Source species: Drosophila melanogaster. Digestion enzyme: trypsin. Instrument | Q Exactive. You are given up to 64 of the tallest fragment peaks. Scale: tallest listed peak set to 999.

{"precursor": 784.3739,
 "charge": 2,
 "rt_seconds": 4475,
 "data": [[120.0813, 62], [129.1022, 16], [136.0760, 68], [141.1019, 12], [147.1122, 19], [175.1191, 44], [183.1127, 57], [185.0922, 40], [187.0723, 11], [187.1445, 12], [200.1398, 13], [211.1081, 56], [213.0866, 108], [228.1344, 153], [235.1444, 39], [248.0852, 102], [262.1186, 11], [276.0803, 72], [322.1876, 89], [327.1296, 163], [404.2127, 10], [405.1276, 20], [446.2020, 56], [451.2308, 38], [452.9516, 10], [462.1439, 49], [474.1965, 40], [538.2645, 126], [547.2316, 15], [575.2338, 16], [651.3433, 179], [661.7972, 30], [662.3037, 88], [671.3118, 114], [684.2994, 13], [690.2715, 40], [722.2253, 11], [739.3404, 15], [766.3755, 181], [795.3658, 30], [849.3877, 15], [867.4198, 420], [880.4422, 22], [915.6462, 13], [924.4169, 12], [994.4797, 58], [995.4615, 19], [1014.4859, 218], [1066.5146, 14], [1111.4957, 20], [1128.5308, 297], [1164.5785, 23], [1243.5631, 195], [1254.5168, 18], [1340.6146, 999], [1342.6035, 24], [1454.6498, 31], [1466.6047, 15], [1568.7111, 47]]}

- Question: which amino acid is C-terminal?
  R, arginine.

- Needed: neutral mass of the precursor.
  The m/z less the proton mass (1.00728), all multiplied by 2, is 1566.733 Da.

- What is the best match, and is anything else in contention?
  INPDNFTDLSEFR (confident)

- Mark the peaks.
  imm(F) (120.0813), y1 (175.1191), internal PD-CO (185.0922), a2 (200.1398), b2-NH3 (211.1081), internal PD (213.0866), b2 (228.1344), internal NF (262.1186), y2 (322.1876), internal NPD (327.1296), y3 (451.2308), internal PDNF (474.1965), y4 (538.2645), y5 (651.3433), y11-H2O(2+) (661.7972), y11-NH3(2+) (662.3037), b6-NH3 (684.2994), internal PDNFTD (690.2715), y6 (766.3755), y7 (867.4198), y8 (1014.4859), y9-NH3 (1111.4957), y9 (1128.5308), y10 (1243.5631), y11 (1340.6146), y12 (1454.6498)